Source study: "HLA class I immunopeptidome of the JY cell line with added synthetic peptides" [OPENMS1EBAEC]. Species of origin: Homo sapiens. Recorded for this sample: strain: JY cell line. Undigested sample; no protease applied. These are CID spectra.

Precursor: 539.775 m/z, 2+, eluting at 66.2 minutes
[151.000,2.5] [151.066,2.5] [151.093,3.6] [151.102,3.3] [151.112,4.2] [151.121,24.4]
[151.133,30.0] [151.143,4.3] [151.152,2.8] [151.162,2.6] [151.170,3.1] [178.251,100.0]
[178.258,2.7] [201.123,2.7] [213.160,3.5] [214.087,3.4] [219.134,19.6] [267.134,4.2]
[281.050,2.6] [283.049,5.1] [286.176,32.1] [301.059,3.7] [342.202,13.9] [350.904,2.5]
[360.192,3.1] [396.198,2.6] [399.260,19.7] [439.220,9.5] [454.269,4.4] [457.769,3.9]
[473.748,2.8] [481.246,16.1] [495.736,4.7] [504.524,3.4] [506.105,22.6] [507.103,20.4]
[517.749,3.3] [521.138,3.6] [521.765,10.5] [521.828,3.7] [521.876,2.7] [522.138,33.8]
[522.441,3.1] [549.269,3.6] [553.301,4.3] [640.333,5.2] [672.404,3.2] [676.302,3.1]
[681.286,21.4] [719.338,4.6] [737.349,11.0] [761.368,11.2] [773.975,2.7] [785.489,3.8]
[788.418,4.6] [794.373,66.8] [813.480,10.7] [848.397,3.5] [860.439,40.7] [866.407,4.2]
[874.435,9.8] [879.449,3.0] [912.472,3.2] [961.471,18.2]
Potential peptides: {"LLDPNSSFSV": 0.90}
Elemental formula: C48H75N11O17
Monoisotopic mass: 1077.5342 Da
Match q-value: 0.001
From protein: Piezo-type mechanosensitive ion channel component 2 (PIEZO2, Q9H5I5)
Precursor neutral mass: 1077.535 Da
Ion assignments:
| m/z | ion |
|---|---|
| 439.22 | y4+ |
| 737.35 | y7+ |
| 342.20 | b3+ |
| 553.30 | b5+ |
| 640.33 | b6+ |
| 874.44 | b8+ |
| 961.47 | b9+ |
| 719.34 | y7-H2O+ |